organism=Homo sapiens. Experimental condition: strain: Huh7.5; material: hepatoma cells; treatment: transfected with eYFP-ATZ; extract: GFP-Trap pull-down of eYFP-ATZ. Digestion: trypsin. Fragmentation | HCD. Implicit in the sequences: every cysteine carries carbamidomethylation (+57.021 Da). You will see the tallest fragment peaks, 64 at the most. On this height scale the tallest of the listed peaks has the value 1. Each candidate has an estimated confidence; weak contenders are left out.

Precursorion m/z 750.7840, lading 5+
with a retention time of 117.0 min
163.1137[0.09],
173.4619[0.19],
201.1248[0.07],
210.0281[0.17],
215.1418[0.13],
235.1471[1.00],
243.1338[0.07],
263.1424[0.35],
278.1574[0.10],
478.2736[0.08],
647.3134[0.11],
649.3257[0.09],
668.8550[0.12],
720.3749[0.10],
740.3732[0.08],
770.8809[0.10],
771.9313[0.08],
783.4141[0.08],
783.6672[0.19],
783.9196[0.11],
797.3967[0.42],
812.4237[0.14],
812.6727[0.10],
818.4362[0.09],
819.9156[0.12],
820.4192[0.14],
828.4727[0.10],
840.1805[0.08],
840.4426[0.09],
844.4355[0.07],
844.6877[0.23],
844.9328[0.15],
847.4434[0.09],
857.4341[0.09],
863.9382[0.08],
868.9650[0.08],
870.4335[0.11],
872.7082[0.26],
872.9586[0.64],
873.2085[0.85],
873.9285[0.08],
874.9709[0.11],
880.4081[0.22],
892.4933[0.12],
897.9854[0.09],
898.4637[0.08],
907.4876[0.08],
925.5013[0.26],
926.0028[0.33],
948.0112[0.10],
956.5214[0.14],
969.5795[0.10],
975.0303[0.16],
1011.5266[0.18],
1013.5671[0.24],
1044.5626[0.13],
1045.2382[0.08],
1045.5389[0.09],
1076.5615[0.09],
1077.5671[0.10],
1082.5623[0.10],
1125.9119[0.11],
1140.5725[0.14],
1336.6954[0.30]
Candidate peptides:
  YVLEDGPEEDRKEQIVTIGNKPVETIGFDSIMK	90%
Modifications: none
Backbone bonds with an ion: 13 of 32
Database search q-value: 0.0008
Protein match: Tubulin-specific chaperone E (TBCE, Q15813)
Location: 89-121
Precursor neutral mass: 3748.884 Da
Residues the ladder does not order: Y1-V2, L3-E4, D5-I15, G19-K21, P22-V23, T25-I26, F28-D29, S30-I31, M32-K33
Explained peaks: 235.1471 = a2, 263.1424 = b2, 278.1574 = y2, 478.2736 = y4, 668.8550 = y12^2+, 740.3732 = y6, 797.3967 = y7, 818.4362 = y15^2+, 874.9709 = y16^2+, 925.5013 = y17^2+, 926.0028 = y17^2+ iso1, 975.0303 = y18^2+, 1011.5266 = y9, 1082.5623 = y29^3+, 1140.5725 = y10, 1336.6954 = y12